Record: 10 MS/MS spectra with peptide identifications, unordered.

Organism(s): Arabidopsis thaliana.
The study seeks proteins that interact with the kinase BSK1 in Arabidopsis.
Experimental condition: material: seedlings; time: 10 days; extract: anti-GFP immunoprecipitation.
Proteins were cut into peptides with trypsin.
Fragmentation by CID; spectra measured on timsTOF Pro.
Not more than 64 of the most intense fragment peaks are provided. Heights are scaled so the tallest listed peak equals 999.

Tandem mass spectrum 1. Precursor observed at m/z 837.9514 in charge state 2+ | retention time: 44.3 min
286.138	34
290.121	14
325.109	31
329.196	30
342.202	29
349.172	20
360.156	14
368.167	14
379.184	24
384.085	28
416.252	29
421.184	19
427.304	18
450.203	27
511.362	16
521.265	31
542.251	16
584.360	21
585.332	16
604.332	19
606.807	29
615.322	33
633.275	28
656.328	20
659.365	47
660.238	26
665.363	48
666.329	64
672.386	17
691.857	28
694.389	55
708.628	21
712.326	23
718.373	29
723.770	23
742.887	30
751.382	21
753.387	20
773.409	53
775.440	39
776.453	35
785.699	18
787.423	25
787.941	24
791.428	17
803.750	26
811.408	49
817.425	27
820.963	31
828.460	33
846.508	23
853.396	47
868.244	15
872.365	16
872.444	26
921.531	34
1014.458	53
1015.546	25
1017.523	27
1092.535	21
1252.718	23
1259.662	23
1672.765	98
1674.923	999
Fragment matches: 1017.52: y9+, 1259.66: y11+ +EL, 787.42: y14++ +SVK, 416.25: b4+, 773.41: b7+ +ELD, 1015.55: b9+ +LE
Peptide call: TSVKELDLEAALTER
Estimated probability: 0.90
Other contenders: none found
Intensity explained: 6%
Bonds covered: 5 of 14
Order not shown by the fragments: S2-K4, E5-L6, L8-E9, A10-R15

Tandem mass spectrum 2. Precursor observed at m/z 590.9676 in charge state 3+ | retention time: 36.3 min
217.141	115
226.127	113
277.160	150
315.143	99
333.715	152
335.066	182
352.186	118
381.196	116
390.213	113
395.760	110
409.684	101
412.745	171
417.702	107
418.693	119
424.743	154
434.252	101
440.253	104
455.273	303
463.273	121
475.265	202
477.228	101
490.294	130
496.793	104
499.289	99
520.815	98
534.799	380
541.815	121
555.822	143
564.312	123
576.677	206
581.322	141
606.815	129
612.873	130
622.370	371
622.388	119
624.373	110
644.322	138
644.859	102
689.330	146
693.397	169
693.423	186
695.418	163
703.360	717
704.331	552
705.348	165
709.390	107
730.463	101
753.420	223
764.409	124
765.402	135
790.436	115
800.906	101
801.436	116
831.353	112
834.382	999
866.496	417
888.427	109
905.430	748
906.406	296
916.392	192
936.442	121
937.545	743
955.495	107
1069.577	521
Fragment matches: 703.36: y6+, 834.38: y7+ +M, 417.70: y7++, 905.43: y8+ +A, 764.41: y13++, 381.20: b4+, 622.37: b6+ +KL, 753.42: b7+ +M, 866.50: b8+ +I, 937.55: b9+ +A, 534.80: b10++ +M, 226.13: b3-H2O+
Peptide call: ATAHKLMIAMLNGDER
Estimated probability: 0.90
Other contenders: none found
Intensity explained: 39%
Bonds covered: 7 of 15
Order not shown by the fragments: A1-A3, K5-L6, L11-R16

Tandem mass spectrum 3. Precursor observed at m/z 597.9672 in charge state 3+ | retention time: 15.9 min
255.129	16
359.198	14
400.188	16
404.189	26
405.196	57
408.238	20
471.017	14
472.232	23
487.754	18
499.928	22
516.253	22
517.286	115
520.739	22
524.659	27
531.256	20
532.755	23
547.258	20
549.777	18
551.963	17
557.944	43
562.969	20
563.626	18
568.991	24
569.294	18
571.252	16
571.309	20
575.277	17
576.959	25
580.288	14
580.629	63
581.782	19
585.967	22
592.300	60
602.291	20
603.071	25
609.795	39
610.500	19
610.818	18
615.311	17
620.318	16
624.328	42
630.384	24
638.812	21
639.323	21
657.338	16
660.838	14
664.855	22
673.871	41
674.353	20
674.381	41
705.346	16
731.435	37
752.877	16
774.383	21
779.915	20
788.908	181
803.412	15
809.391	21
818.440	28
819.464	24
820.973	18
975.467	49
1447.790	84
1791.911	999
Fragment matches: 404.19: y4+, 517.29: y5+ +L, 818.44: y8+ +STI, 673.87: y12++, 788.91: y14++ +ET, 531.26: b9++, 581.78: b10++ +T, 809.39: b15++, 664.86: y12-H2O++, 779.92: y14-H2O++, 592.30: prec-NH3+++
Peptide call: SQETKREDSTILDGGR
Estimated probability: 0.90
Other contenders: none found
Intensity explained: 20%
Bonds covered: 8 of 15
Order not shown by the fragments: S1-Q2, E3-T4, K5-D8, D13-G15

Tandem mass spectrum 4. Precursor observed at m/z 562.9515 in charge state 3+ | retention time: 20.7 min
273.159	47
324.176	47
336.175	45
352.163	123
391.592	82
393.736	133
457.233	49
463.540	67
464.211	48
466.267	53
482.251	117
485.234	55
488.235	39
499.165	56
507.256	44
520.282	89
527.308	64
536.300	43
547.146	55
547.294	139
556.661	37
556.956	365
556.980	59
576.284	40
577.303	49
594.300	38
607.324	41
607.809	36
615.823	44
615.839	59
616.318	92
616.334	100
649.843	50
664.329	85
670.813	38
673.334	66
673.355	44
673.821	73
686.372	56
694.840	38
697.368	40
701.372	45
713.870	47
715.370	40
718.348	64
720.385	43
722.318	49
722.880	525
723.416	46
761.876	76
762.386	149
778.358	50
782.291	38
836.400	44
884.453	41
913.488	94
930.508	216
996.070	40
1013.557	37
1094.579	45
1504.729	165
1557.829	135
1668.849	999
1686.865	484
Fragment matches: 393.74: y7++, 930.51: y9+ +SG, 547.29: y10++ +Y, 615.82: y11++ +H, 673.33: y12++ +D, 722.88: y13++ +V, 482.25: y13+++, 1557.83: y14+ +I, 457.23: b4+, 594.30: b5+ +H, 913.49: y9-NH3+, 664.33: y12-H2O++, 713.87: y13-H2O++, 576.28: b5-H2O+, 761.88: b14-H2O++, 556.96: prec-H2O+++, 1686.87: prec+, 352.16: internal-VDH
Peptide call: EIVDHYSGPDRVTAK
Estimated probability: 0.90
Other contenders: none found
Intensity explained: 44%
Bonds covered: 7 of 14
Order not shown by the fragments: S7-G8, P9-K15

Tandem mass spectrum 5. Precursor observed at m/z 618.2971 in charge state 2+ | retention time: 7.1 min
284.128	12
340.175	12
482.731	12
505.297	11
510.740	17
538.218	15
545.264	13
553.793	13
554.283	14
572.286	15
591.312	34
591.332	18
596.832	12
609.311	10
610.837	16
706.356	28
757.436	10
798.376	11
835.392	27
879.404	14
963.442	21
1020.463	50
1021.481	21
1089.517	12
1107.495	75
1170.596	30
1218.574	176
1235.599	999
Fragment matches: 591.31: y5+, 963.44: y8+ +QED, 1020.46: y9+ +G, 510.74: y9++, 1107.50: y10+ +S, 1235.60: prec+
Peptide call: KSGQEDSELSR
Estimated probability: 0.90
Other contenders: none found
Intensity explained: 70%
Bonds covered: 4 of 10
Order not shown by the fragments: Q4-D6, S7-R11

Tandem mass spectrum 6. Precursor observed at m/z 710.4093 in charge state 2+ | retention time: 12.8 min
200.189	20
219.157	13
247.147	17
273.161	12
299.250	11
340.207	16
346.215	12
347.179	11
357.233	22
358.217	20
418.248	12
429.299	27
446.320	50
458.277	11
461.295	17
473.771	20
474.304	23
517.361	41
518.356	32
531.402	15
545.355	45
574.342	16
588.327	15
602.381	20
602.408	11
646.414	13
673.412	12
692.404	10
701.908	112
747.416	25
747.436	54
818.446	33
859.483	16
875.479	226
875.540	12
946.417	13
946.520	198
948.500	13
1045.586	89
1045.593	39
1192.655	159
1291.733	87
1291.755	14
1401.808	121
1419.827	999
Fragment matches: 461.30: y4+, 747.42: y7+ +TGQ, 818.45: y8+ +A, 875.48: y9+ +G, 946.52: y10+ +A, 1045.59: y11+ +V, 1192.66: y12+ +F, 1291.73: y13+ +V, 474.30: b4+, 545.36: b5+ +A, 602.38: b6+ +G, 673.41: b7+ +A, 588.33: y12-NH3++, 357.23: b3-H2O+, 358.22: b3-NH3+, 446.32: a4+, 701.91: prec-NH3++, 1419.83: prec+, 346.22: internal-VFV
Peptide call: KVFVAGATGQTGKR
Estimated probability: 0.99
Other contenders: none found
Intensity explained: 79%
Bonds covered: 8 of 13
Order not shown by the fragments: T8-Q10, T11-R14

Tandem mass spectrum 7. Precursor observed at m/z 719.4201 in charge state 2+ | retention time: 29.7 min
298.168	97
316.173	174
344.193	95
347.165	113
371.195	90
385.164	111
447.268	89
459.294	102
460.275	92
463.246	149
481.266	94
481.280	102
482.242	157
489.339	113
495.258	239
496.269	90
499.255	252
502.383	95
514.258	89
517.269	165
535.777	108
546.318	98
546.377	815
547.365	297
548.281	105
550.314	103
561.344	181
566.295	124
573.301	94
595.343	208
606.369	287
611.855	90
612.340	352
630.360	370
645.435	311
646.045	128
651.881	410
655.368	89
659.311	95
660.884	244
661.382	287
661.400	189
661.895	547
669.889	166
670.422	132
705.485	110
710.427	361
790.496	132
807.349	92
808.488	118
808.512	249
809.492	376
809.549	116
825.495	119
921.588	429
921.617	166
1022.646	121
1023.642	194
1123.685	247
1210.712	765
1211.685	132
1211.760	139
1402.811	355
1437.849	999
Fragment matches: 489.34: y4+, 645.44: y6+ +VG, 808.49: y7+ +Y, 921.59: y8+ +I, 1022.65: y9+ +T, 1123.69: y10+ +T, 1210.71: y11+ +S, 669.89: y12++ +Q, 517.27: b5+, 630.36: b6+ +I, 790.50: y7-H2O+, 660.88: y12-H2O++, 661.38: y12-NH3++, 499.26: b5-H2O+, 612.34: b6-H2O+, 710.43: prec-H2O++, 1437.85: prec+
Peptide call: VQSTTIYVGKLTK
Estimated probability: 0.99
Other contenders: none found
Intensity explained: 40%
Bonds covered: 8 of 12
Order not shown by the fragments: V8-G9, K10-K13

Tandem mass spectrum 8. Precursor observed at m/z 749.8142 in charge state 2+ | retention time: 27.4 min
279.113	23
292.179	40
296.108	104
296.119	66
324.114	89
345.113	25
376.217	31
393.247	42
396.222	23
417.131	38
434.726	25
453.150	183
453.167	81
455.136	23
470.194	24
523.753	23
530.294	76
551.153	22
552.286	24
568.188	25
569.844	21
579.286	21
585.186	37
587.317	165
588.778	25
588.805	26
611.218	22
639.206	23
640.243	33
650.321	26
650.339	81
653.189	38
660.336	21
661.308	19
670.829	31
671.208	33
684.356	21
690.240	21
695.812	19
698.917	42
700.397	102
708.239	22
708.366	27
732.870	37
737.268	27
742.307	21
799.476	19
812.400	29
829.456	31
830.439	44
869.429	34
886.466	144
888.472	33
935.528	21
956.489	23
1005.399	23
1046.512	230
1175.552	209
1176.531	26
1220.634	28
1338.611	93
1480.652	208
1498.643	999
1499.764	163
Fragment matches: 530.29: y4+, 587.32: y5+ +G, 700.40: y6+ +L, 886.47: y8+ +GE, 523.75: y9++ +C[+57.0215], 1175.55: y10+ +E, 1338.61: y11+ +Y, 453.15: b3+ +C[+57.0215]YE, 434.73: y8-H2O++, 296.11: a2+, 1498.64: prec+
Peptide call: C[+57.0215]YEC[+57.0215]GELGHFAR
Estimated probability: 0.90
Other contenders: none found
Intensity explained: 49%
Bonds covered: 7 of 11
Order not shown by the fragments: G5-E6, H9-R12

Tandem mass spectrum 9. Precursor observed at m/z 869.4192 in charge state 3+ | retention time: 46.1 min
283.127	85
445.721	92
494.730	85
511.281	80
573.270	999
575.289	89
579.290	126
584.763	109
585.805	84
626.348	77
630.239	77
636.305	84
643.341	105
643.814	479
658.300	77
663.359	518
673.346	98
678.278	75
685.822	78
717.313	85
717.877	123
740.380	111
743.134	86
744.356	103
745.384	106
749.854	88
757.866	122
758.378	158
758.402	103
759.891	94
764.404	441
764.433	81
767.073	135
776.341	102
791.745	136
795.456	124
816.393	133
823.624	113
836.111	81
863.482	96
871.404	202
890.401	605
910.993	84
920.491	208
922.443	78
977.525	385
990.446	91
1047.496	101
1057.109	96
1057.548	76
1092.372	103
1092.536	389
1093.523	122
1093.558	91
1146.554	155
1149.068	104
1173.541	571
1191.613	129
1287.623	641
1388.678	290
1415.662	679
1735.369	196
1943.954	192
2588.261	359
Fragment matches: 663.36: y6+, 764.40: y7+ +T, 863.48: y8+ +V, 920.49: y9+ +G, 977.53: y10+ +G, 1092.54: y11+ +D, 1191.61: y12+ +V, 776.34: b7+, 890.40: b8+ +N, 1173.54: b10+ +PW, 643.81: b11++ +I, 1415.66: b12+ +E, 757.87: b13++ +V, 1943.95: b18+, 1149.07: y22-H2O++, 1047.50: b20-H2O++
Peptide call: MC[+57.0215]AEKGVNPWIEVDGGVTPANAYK
Estimated probability: 0.90
Other contenders: none found
Intensity explained: 43%
Bonds covered: 11 of 23
Order not shown by the fragments: M1-V7, P9-W10, P19-K24

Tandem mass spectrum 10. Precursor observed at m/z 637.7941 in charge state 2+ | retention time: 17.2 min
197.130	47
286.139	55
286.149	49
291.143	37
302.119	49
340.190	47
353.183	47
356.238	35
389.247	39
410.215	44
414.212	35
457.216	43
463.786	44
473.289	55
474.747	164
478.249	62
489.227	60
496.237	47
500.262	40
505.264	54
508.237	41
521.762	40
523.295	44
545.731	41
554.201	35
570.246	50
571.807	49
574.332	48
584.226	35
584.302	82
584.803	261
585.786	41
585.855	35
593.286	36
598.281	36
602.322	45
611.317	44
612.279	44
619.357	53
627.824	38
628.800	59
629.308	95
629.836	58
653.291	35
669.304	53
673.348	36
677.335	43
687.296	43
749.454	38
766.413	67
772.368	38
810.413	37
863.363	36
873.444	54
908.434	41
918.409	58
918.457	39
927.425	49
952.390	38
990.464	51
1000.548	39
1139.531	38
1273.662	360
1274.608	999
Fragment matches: 489.23: y4+, 918.41: y9+, 286.14: b3+ +DAV, 687.30: b8+, 628.80: prec-H2O++
Peptide call: DAVAEGGSVPGC[+57.0215]R
Estimated probability: 0.90
Other contenders: none found
Intensity explained: 6%
Bonds covered: 4 of 12
Order not shown by the fragments: D1-V3, E5-S8, P10-R13